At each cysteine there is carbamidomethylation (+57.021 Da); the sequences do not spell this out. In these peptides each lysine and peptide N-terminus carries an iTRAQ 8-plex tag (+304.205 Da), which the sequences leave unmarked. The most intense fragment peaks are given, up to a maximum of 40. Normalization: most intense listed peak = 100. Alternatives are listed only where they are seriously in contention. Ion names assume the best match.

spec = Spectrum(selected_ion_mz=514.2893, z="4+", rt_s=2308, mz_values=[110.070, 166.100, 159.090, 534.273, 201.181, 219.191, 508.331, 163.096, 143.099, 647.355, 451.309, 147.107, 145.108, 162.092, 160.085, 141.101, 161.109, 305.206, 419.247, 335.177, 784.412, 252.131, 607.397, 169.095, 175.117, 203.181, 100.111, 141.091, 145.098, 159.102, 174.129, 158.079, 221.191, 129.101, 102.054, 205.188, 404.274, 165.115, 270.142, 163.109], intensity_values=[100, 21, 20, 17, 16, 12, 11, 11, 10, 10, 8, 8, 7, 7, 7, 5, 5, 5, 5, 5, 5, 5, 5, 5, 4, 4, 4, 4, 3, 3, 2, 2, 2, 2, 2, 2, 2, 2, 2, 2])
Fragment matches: y1 +K = 451.309, y2 +G = 508.331, y3 +V = 607.397, b1 +N = 419.247, b2 +D = 534.273, b3 +I = 647.355, b4 +H = 784.412, int(PA-CO) = 141.101, int(PA) = 169.095, int(PAT-H2O) = 252.131, int(PAT) = 270.142, H immonium = 110.070, W immonium = 159.090, tag ion = 305.206
Suggested sequence: NDIHWPATAHVGK
Estimated probability: 0.99
Could also be: none
Mods: only the fixed ones | Elemental formula: C79[13C]14H144N26[15N]2O24 | Calculated mass: 2053.1319 Da | Mass error: -1.8 ppm | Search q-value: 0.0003 | Observed mass: 2053.128 Da | Residues whose order the peaks leave open: W5-H10

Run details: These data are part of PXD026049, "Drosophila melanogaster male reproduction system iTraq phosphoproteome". In terms of species, the sample is from Drosophila melanogaster. The study asks how Wolbachia (wMel) infection changes the phosphoproteome of the male reproductive system of Drosophila melanogaster, in relation to spermatogenesis. Male reproductive systems from Wolbachia-infected flies and uninfected (Wolbachia-free) flies were compared in three biological replicates each using iTRAQ labelling and phosphopeptide enrichment. Sample details: material: male reproductive system (testis, accessory gland, ejaculatory duct, ejaculatory bulb); extract: TiO2 phosphopeptide enrichment; mixed conditions: Wolbachia wMel-infected and uninfected males, 3 replicates each. Digestion: trypsin. Tandem mass spectra were obtained on Q Exactive HF by means of HCD fragmentation.